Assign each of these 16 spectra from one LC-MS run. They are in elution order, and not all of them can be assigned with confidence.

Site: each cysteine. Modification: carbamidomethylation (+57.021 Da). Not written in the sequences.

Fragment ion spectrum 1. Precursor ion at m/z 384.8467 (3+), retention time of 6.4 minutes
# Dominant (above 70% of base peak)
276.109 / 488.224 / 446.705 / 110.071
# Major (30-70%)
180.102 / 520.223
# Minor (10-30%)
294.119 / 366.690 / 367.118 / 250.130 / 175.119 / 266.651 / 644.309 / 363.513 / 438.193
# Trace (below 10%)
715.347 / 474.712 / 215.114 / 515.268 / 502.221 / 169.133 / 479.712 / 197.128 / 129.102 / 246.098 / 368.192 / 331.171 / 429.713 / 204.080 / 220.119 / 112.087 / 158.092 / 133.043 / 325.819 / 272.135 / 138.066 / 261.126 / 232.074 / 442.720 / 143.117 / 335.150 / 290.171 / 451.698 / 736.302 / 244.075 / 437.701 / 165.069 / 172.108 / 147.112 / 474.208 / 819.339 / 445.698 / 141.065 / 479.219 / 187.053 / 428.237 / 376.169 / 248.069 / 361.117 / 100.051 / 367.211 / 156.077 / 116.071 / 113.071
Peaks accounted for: 112.09 is R-NH3 immonium, 133.04 is C(cam) immonium, 158.09 is y1-NH3, 175.12 is y1, 197.13 is b2-CH4SO, 261.13 is b2, 266.65 is y4++, 331.17 is y5++, 361.12 is int. CAE, 363.51 is parent-CH4SO+++, 366.69 is y6++, 428.24 is y3-NH3, 437.70 is y7-H2O++, 438.19 is y7-NH3++, 446.71 is y7++, 488.22 is y8-CH4SO++, 515.27 is y4-NH3, 520.22 is y8++, 644.31 is y5-NH3, 715.35 is y6-NH3
Shortlist:
- LM(ox)CAESNRR (prob. 0.99)
PTMs: oxidation on M2
Chemical formula: C43H77N17O16S2
Neutral mass: 1151.518 Da

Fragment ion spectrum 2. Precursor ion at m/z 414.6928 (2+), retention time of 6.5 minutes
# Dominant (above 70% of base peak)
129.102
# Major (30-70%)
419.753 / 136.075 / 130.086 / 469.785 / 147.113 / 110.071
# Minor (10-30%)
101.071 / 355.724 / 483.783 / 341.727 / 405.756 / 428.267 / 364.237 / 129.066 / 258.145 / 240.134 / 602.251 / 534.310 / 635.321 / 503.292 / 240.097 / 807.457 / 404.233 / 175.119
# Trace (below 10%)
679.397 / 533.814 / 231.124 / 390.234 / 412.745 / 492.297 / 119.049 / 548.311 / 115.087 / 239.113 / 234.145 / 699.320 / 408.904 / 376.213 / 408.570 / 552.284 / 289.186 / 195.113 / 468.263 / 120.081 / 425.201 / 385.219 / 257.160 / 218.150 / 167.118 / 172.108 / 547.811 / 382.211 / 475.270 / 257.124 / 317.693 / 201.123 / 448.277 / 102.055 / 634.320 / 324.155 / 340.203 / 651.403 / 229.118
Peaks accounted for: no ion series assigned
Shortlist: unknown
Neutral mass: 827.371 Da

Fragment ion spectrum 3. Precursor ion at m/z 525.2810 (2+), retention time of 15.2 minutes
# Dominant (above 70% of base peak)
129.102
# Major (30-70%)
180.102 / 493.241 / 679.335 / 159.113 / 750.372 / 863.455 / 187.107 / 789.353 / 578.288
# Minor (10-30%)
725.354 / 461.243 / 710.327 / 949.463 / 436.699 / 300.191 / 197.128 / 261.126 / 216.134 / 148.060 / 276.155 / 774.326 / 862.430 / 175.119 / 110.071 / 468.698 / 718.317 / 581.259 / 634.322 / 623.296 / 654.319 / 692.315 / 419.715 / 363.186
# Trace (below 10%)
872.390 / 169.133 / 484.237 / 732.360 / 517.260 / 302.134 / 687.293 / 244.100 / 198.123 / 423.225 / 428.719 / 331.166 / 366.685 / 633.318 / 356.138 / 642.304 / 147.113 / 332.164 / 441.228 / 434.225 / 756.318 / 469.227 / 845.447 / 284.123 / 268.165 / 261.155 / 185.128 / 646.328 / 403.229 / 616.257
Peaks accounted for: 159.11 is a2, 175.12 is y1, 187.11 is b2, 300.19 is b3, 331.17 is y7-H2O++, 366.69 is y8-H2O++, 423.23 is y9-H2O++, 578.29 is y6, 679.34 is y7, 732.36 is y8-H2O, 750.37 is y8, 845.45 is y9-H2O, 863.46 is y9
Shortlist:
- SVLATGTSSAR (prob. 0.75)
Neutral mass: 1048.547 Da

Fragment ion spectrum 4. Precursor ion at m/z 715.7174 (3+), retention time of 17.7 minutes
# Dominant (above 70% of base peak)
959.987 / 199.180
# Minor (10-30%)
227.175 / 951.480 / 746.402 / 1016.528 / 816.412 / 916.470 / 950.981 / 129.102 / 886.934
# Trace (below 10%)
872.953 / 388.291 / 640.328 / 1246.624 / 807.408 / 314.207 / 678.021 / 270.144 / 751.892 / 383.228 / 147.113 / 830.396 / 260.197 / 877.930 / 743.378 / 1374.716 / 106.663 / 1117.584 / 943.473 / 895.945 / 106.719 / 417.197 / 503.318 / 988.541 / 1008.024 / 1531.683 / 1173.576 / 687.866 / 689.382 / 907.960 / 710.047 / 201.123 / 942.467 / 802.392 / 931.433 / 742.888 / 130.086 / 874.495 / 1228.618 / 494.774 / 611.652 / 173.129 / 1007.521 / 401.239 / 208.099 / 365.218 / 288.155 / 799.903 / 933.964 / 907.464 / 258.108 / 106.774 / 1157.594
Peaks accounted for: no ion series assigned
Shortlist: no reliable match
Neutral mass: 2144.130 Da

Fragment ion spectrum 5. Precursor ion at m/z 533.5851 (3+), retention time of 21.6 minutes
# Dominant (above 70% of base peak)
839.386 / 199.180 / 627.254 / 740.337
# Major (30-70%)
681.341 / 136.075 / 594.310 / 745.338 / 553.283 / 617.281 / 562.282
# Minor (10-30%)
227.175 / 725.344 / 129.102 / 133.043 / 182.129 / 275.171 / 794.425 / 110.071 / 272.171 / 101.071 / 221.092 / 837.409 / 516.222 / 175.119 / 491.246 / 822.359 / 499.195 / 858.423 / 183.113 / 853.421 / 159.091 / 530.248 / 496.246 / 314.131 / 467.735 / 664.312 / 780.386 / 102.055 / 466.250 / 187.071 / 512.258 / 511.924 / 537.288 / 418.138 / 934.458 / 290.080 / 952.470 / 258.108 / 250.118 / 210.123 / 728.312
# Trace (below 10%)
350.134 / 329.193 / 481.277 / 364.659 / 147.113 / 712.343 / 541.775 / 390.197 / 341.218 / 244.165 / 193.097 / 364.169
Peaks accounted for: 101.07 is Q immonium, 102.06 is E immonium, 110.07 is H immonium, 133.04 is C(cam) immonium, 175.12 is y1, 183.11 is a2, 193.10 is b2-H2O, 329.19 is y3-CH4SO, 364.17 is y6-H2O++, 364.66 is y6-NH3++, 466.25 is y4-CH4SO, 530.25 is y4, 541.78 is y9-NH3++, 553.28 is y5-CH4SO, 617.28 is y5, 681.34 is y6-CH4SO, 728.31 is y6-NH3, 745.34 is y6, 794.43 is y7-CH4SO, 858.42 is y7
Shortlist:
- (pyro)-QVCEQLIQSHM(ox)AR (prob. 0.90)
PTMs: cyclisation to pyroglutamate on the N-terminus and oxidation on M11
Chemical formula: C65H107N21O22S2
Neutral mass: 1597.733 Da

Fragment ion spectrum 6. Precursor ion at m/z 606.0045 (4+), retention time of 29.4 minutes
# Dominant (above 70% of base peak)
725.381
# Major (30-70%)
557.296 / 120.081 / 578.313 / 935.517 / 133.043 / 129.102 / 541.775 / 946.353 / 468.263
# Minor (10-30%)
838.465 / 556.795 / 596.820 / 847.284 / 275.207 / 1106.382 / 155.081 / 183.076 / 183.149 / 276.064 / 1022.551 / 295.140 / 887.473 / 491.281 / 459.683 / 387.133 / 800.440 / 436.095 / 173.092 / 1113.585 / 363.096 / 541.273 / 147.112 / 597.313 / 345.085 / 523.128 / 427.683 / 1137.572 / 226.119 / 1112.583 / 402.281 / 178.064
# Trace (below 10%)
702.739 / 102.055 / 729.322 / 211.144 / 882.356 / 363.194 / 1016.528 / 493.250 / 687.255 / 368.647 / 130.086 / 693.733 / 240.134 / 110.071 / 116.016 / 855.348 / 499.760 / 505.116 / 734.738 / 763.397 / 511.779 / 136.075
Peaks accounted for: 102.06 is a1, 110.07 is H immonium, 120.08 is F immonium, 129.10 is y1-H2O, 130.09 is y1-NH3, 133.04 is C(cam) immonium, 136.08 is Y immonium, 147.11 is y1, 173.09 is a2, 183.08 is b2-H2O, 183.15 is int. PL-CO, 211.14 is int. PL, 275.21 is y2, 276.06 is int. CD, 345.09 is int. CDS-H2O, 363.10 is int. CDS, 363.19 is y6++, 387.13 is b4-H2O, 436.10 is int. CCD, 468.26 is y8++, 491.28 is y4, 511.78 is y9++, 523.13 is int. CCDS, 578.31 is y5, 687.26 is b6-H2O, 725.38 is y6, 729.32 is y12++, 734.74 is b12-H2O++, 838.47 is y7, 847.28 is b7-H2O, 935.52 is y8, 946.35 is b8-H2O, 1022.55 is y9, 1106.38 is b9-H2O, 1137.57 is y10
Shortlist:
- EAGM(ox)YHCVCCDSPLFSSEKK (prob. 0.99)
PTMs: oxidation on M4
Chemical formula: C100H153N27O35S4
Neutral mass: 2419.989 Da

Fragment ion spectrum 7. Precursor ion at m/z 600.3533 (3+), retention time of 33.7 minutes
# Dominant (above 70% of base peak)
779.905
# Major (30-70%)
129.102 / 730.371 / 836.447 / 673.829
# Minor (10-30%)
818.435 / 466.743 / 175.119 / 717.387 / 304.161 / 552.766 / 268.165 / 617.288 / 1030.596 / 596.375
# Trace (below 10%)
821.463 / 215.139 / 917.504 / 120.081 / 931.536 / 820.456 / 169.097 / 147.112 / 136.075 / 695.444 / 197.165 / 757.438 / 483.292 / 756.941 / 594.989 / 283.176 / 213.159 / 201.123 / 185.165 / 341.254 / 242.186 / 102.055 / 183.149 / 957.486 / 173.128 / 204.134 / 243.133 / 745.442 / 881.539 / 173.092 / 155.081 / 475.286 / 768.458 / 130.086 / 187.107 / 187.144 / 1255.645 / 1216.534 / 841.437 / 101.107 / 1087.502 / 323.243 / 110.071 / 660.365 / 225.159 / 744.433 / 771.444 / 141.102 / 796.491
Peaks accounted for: no ion series assigned
Shortlist: none found
Neutral mass: 1798.038 Da

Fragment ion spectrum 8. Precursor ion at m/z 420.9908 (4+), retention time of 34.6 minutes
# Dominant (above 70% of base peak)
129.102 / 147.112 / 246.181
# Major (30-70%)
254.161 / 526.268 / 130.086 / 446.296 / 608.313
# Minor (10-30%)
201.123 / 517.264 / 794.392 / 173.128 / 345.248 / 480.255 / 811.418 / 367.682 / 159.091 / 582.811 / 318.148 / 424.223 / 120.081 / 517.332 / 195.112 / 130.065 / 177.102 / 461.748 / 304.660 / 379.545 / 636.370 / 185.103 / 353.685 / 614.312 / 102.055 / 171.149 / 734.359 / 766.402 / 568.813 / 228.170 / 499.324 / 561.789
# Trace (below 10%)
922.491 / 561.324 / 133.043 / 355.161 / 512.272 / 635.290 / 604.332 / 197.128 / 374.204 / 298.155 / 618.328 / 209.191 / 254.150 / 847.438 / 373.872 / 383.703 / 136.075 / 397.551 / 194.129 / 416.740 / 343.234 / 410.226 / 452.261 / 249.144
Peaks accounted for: no ion series assigned
Shortlist: no peptide assigned
Neutral mass: 1679.934 Da

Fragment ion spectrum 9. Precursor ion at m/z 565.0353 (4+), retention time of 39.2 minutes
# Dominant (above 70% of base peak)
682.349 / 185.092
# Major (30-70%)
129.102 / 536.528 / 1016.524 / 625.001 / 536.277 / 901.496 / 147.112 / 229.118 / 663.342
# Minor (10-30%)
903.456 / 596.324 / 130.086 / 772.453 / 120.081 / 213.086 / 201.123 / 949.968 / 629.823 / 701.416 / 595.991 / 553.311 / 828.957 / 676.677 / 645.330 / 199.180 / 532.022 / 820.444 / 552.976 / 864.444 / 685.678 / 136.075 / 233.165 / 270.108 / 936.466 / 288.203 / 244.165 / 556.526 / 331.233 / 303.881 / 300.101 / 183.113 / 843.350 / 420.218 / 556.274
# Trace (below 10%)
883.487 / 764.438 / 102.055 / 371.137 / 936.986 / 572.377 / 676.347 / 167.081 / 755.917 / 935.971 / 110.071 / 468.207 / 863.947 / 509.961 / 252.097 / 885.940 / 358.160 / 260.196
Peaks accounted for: 102.06 is E immonium, 120.08 is F immonium, 129.10 is y1-H2O, 130.09 is y1-NH3, 147.11 is y1, 185.09 is a2, 213.09 is b2, 252.10 is b3-H2O, 270.11 is b3, 509.96 is y14+++, 536.28 is y20++++, 536.53 is y20++++ M+1, 552.98 is y15+++, 553.31 is y15+++ M+1, 595.99 is y16+++, 596.32 is y16+++ M+1, 625.00 is y17+++, 663.34 is y18+++, 682.35 is y19+++, 764.44 is y14++, 820.44 is y15-NH3++, 828.96 is y15++
Shortlist:
- DPGDSEELTRFPGLRGPTGQK (prob. 0.90)
PTMs: none
Chemical formula: C96H153N29O34
Neutral mass: 2256.112 Da

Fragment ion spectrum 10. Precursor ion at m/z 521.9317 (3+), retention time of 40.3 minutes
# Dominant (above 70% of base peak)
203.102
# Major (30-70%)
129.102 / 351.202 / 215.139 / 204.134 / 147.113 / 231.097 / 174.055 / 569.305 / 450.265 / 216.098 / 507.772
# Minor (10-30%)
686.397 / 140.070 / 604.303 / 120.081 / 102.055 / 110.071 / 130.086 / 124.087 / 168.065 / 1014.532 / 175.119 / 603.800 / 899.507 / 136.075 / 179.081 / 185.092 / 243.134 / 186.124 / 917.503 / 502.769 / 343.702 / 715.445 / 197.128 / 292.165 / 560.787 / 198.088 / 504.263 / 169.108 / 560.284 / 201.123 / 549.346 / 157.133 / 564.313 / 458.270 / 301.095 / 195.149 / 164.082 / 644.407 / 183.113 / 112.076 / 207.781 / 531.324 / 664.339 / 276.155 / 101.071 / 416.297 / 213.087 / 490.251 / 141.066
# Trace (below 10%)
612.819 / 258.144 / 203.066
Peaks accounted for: no ion series assigned
Shortlist: not identified
Neutral mass: 1562.773 Da

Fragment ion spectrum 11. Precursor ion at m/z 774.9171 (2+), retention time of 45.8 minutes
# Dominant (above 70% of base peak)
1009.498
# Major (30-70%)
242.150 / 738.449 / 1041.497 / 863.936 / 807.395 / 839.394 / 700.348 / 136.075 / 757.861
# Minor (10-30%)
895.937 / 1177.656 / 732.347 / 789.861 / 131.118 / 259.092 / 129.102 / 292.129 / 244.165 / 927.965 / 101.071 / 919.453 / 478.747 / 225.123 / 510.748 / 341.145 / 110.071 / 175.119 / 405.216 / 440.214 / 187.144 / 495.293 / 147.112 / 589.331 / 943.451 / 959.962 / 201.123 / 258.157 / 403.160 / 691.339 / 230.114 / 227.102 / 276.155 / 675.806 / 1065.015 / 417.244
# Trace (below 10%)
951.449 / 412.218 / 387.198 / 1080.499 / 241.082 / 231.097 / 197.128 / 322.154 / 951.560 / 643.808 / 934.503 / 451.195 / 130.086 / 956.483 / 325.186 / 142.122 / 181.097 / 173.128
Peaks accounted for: 129.10 is y1-H2O, 130.09 is y1-NH3, 147.11 is y1, 231.10 is a2, 241.08 is b2-H2O, 244.17 is y2, 259.09 is b2, 589.33 is y11++, 738.45 is y7, 951.56 is y9, 1177.66 is y11
Shortlist:
- EELPENVPIGNIPK (prob. 0.90)
PTMs: none
Chemical formula: C69H113N17O23
Neutral mass: 1547.820 Da

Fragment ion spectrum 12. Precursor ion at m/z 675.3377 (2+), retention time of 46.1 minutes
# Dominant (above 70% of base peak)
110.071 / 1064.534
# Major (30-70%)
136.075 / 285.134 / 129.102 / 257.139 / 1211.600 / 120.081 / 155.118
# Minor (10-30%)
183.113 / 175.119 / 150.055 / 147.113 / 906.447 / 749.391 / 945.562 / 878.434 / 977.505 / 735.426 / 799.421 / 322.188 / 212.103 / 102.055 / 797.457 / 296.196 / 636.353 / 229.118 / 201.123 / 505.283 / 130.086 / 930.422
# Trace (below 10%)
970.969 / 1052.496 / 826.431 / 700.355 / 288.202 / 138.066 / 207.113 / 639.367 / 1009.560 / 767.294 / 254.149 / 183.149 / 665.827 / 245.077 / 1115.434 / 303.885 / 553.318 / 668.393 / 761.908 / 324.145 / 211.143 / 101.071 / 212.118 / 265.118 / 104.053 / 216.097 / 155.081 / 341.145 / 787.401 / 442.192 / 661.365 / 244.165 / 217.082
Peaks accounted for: no ion series assigned
Shortlist: no peptide assigned
Neutral mass: 1348.661 Da

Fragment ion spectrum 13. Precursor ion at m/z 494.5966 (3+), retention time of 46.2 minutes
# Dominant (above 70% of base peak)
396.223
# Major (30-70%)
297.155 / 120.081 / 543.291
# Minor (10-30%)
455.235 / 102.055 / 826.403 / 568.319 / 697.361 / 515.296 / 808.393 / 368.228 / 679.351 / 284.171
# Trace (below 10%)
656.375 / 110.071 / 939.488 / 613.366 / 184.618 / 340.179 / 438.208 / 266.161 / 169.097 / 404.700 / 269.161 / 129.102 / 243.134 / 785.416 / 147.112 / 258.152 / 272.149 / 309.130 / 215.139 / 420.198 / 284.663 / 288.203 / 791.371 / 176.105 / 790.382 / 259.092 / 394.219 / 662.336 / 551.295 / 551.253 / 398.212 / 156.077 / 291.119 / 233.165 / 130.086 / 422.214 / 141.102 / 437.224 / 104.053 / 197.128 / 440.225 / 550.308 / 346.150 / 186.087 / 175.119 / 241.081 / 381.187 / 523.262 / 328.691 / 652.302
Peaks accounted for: 102.06 is a1, 110.07 is H immonium, 129.10 is y1-H2O, 130.09 is y1-NH3, 147.11 is y1, 241.08 is b2-H2O, 259.09 is b2, 266.16 is y2-H2O, 284.17 is y2, 381.19 is y3-NH3, 398.21 is y3, 437.22 is y4-H2O, 438.21 is y4-NH3, 455.24 is y4
Shortlist:
- EEGNELVKKGNHK (prob. 0.40)
- KGSANVVECKVYK (prob. 0.25)
More than one sequence is compatible with the scan.
Neutral mass: 1480.768 Da

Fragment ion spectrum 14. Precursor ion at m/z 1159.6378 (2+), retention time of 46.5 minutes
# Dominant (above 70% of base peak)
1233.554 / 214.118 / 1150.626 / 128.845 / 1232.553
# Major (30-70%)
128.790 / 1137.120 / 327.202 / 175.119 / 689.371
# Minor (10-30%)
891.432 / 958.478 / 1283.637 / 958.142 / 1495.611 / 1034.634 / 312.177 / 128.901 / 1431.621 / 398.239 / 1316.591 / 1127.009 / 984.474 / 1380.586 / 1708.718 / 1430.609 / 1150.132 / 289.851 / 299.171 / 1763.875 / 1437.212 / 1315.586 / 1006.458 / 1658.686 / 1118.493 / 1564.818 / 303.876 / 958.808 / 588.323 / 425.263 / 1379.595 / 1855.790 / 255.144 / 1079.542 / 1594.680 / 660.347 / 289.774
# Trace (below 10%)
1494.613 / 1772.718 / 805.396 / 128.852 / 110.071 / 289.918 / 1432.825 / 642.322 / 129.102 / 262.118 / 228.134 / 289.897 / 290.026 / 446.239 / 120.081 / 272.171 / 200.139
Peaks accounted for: no ion series assigned
Shortlist: none found
Neutral mass: 2317.261 Da

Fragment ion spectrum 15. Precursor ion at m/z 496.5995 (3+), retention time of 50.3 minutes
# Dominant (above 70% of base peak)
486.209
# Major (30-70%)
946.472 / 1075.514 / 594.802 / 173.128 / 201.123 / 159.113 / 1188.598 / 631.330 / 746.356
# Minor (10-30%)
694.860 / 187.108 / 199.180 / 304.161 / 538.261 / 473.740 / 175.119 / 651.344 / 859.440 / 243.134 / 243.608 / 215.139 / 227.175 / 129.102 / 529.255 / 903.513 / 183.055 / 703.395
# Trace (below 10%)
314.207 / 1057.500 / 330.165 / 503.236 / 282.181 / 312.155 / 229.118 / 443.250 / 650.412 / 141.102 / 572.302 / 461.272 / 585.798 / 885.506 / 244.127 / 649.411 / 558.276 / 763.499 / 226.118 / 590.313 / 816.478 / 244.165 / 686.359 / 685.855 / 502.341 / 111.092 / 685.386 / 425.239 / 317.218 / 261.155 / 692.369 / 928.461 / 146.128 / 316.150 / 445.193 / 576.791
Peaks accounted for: 129.10 is y1-H2O, 173.13 is a2, 201.12 is b2, 244.17 is y2, 282.18 is b3-H2O, 314.21 is int. TVL, 529.26 is y10-H2O++, 538.26 is y10++, 585.80 is y11-H2O++, 594.80 is y11++, 685.86 is y13-H2O++, 686.36 is y13-H2O++ M+1, 694.86 is y13++, 1057.50 is y10-H2O, 1075.51 is y10, 1188.60 is y11
Shortlist:
- VTVLHYSGNVSSPK (prob. 0.60)
Neutral mass: 1486.777 Da

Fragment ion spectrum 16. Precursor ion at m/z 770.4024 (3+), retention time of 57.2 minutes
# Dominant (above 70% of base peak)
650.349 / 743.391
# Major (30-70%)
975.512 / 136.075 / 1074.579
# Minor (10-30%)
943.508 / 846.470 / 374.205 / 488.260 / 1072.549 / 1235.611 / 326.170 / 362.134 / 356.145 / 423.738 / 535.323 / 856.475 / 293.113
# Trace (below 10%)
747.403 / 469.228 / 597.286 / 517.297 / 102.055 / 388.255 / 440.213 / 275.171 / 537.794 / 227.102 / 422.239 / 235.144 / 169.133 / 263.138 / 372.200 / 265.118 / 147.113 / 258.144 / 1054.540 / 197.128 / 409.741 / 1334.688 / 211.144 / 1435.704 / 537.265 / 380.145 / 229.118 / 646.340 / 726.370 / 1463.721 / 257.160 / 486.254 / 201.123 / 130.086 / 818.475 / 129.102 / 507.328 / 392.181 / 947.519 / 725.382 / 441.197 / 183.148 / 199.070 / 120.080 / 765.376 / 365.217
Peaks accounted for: no ion series assigned
Shortlist: unknown
Neutral mass: 2308.185 Da

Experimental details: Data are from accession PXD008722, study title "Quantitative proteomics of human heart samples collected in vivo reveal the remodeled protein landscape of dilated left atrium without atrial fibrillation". Derived from Homo sapiens. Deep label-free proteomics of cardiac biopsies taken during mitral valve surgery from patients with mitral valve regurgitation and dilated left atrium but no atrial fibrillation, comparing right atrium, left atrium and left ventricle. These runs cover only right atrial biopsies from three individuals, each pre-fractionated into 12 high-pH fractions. Experimental condition: material: right atrium biopsy; clinical group: mitral valve regurgitation; fraction: 1. The enzyme used for digestion was trypsin. The peptide ions were fragmented by HCD; the mass spectrometer was Q Exactive.